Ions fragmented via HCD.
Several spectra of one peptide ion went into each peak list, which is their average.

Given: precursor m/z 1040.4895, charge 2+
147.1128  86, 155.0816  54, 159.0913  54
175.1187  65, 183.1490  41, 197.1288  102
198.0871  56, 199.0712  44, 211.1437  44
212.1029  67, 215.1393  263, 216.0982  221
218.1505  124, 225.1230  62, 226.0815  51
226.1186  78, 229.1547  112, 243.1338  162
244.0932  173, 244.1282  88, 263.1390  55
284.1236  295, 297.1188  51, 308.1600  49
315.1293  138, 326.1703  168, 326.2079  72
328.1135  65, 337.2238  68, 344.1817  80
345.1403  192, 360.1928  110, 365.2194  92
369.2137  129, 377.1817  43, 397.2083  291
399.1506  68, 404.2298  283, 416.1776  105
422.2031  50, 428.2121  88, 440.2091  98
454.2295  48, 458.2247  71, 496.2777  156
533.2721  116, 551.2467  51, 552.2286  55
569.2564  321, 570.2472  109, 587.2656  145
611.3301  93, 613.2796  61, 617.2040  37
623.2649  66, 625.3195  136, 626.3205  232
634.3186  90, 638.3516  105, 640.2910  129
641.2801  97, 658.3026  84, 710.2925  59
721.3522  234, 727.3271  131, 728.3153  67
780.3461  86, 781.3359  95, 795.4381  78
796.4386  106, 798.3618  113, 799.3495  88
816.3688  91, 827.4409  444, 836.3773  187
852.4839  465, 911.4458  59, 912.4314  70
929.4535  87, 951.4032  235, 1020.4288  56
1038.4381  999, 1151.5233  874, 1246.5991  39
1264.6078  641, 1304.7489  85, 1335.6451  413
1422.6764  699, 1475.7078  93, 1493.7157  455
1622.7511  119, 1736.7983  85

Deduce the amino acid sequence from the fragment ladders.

For precursor m/z 1040.4895 and charge 2+: neutral mass 2078.964 Da.

Starting from water plus a proton (19.018), the y series reads from the C-terminus:
y1 147.1128: +128.0950 = K
y2 218.1505: +71.0377 = A
y3 404.2298: +186.0793 = W
y4 533.2721: +129.0423 = E
y5 634.3186: +101.0465 = T
y6 721.3522: +87.0336 = S
y7 836.3773: +115.0251 = D
y8 951.4032: +115.0259 = D
y9 1038.4381: +87.0349 = S
y10 1151.5233: +113.0852 = L/I
y11 1264.6078: +113.0845 = L/I
y12 1335.6451: +71.0373 = A
y13 1422.6764: +87.0313 = S
y14 1493.7157: +71.0393 = A
y15 1622.7511: +129.0354 = E
y16 1736.7983: +114.0472 = N
Delta mass, final y ion to intact peptide (MH+): 343.17 = a gap, left open

b ladder, read from the N-terminal end, beginning with a proton (1.007):
b2 243.1338: +242.1265 = a gap, perhaps E + L/I, or K + N
b3 344.1817: +101.0479 = T
b4 458.2247: +114.0430 = N
b5 587.2656: +129.0409 = E
b6 658.3026: +71.0370 = A
b8 816.3688: +158.0662 = a gap, perhaps A + S, or G + T
b9 929.4535: +113.0847 = L/I

From these steps alone: [gap 242.1265]TNEASALLSDDSTEWAK. Each L may be isoleucine.

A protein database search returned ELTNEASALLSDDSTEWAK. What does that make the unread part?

The gap of 242.1265 is EL, calculated 242.127.
Whole peptide: calculated 2078.964 Da, measured 2078.964.

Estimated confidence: 0.99
Ions assigned:
147.1128	y1
159.0913	imm W
198.0871	int(TN-18)
215.1393	a2
216.0982	int(TN)
218.1505	y2
225.1230	b2-18
226.0815	int(NE-18)
243.1338	b2
244.0932	int(NE)
297.1188	int(NEA-18)
315.1293	int(NEA)
326.1703	b3-18
344.1817	b3
345.1403	int(TNE)
404.2298	y3
416.1776	int(TNEA)
440.2091	b4-18
458.2247	b4
533.2721	y4
569.2564	b5-18
587.2656	b5
634.3186	y5
640.2910	b6-18
641.2801	b6-17
658.3026	b6
721.3522	y6
727.3271	b7-18
728.3153	b7-17
798.3618	b8-18
799.3495	b8-17
816.3688	b8
836.3773	y7
911.4458	b9-18
912.4314	b9-17
929.4535	b9
951.4032	y8
1020.4288	y9-18
1038.4381	y9
1151.5233	y10
1246.5991	y11-18
1264.6078	y11
1335.6451	y12
1422.6764	y13
1475.7078	y14-18
1493.7157	y14
1622.7511	y15
1736.7983	y16